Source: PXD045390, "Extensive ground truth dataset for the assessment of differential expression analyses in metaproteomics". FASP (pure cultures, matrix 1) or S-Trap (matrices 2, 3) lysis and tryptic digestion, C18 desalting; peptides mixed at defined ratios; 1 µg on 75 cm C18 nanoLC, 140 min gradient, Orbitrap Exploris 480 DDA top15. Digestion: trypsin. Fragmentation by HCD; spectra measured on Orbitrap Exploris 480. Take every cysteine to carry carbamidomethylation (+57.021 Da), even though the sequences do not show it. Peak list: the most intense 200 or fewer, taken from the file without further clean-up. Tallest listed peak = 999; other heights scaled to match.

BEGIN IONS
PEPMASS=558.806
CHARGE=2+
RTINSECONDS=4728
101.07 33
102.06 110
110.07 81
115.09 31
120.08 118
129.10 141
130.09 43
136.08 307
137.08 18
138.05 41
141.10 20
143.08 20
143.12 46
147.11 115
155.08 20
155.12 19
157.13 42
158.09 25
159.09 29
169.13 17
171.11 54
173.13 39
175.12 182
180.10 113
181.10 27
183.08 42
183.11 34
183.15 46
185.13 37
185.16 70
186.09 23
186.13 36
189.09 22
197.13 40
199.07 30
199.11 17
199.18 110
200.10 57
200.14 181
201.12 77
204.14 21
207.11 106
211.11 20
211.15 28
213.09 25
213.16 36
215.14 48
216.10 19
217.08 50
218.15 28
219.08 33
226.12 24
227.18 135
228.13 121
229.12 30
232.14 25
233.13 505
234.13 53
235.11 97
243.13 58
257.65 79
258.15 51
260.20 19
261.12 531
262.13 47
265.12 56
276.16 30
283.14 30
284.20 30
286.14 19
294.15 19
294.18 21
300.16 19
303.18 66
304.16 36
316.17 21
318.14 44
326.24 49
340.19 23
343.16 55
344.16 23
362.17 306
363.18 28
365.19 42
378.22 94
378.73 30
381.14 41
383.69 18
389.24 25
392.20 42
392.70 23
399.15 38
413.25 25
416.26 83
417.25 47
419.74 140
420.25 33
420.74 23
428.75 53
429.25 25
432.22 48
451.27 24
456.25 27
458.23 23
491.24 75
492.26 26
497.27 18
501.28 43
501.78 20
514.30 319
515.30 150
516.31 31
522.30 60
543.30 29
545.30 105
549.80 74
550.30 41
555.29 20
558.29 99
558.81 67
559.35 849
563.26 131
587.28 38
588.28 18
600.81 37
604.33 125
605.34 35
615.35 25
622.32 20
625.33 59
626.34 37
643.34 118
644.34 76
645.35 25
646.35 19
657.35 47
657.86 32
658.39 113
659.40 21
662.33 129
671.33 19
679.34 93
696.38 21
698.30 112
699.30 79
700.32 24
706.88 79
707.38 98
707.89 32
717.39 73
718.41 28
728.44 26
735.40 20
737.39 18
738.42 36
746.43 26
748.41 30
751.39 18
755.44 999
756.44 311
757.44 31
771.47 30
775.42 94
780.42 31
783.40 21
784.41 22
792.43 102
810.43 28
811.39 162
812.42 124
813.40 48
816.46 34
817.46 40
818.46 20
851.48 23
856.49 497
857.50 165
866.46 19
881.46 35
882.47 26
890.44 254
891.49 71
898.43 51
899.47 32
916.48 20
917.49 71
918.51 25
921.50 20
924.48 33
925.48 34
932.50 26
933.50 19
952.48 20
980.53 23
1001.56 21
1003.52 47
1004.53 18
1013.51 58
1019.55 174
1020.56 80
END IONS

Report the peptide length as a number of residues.
Residues: 10.

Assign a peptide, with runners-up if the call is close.
PYTPLELAGR
Estimated confidence: near certain, 99%

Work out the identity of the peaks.
102.06  imm E
136.08  imm Y
137.08  imm Y isotope
157.13  internal LA-CO
158.09  y1-NH3
171.11  internal TP-CO
175.12  y1
181.10  internal TP-H2O
183.15  internal PL-CO
185.13  internal LA
199.11  internal TP
211.15  internal PL
215.14  internal LE-CO
232.14  y2
233.13  a2
234.13  a2 isotope
243.13  internal LE
261.12  b2
262.13  b2 isotope
265.12  internal YT
303.18  y3
344.16  b3-H2O
362.17  b3
363.18  b3 isotope
378.22  y7++
378.73  y7++ isotope
416.26  y4
419.74  y8-H2O++
420.25  y8-H2O++ isotope
428.75  y8++
501.28  y9-H2O++
501.78  y9-H2O++ isotope
545.30  y5
549.80  parent-H2O++
550.30  parent-H2O++ isotope
558.81  parent++
658.39  y6
755.44  y7
756.44  y7 isotope
757.44  y7 2nd isotope
856.49  y8
857.50  y8 isotope
924.48  b9-H2O
925.48  b9-H2O isotope
1019.55  y9
1020.56  y9 isotope

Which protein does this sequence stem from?
Cytochrome oxidase subunit (fixO1, Q1M7U9, Rhizobium johnstonii), residues 52 to 61; number of other genes with the same peptide: 5.

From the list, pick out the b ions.
b2 and b3.

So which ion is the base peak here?
The ion observed at m/z 755.44 is y7. It represents the last 7 residues (PLELAGR), charge 1+.